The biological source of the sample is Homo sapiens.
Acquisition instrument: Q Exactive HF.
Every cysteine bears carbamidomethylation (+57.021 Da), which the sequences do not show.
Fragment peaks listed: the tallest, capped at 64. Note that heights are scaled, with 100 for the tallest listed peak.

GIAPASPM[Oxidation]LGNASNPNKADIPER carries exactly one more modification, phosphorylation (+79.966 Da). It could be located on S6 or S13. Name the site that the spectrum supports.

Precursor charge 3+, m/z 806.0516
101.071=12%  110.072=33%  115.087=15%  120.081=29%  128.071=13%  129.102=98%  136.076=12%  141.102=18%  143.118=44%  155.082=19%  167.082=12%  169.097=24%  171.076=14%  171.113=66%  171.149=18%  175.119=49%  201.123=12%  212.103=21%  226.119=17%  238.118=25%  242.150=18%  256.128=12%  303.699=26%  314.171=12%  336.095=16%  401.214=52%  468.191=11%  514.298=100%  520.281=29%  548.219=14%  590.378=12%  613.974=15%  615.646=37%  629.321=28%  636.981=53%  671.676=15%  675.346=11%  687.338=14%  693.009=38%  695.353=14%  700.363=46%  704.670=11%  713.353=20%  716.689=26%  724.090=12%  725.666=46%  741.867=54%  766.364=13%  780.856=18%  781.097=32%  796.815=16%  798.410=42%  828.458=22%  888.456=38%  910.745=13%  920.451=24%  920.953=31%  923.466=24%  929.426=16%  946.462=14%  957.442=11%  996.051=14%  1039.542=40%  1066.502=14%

It sits on S6: GIAPAS[Phospho]PM[Oxidation]LGNASNPNKADIPER. Take y14^2 at 741.867, y15^2 at 798.410 and y17^2 at 920.451: this evidence fits S6 and not S13.

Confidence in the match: 99%
Ions assigned: {"143.118": "a2", "171.113": "b2", "175.119": "y1", "242.150": "b3", "336.095": "internal PAS[Phospho]", "401.214": "y3", "514.298": "y4", "520.281": "y9^2", "629.321": "y5", "700.363": "y6", "713.353": "y13^2", "725.666": "y20^3", "741.867": "y14^2", "798.410": "y15^2", "828.458": "y7", "888.456": "y17-CH4SO^2", "920.451": "y17^2", "920.953": "y17^2 isotope"}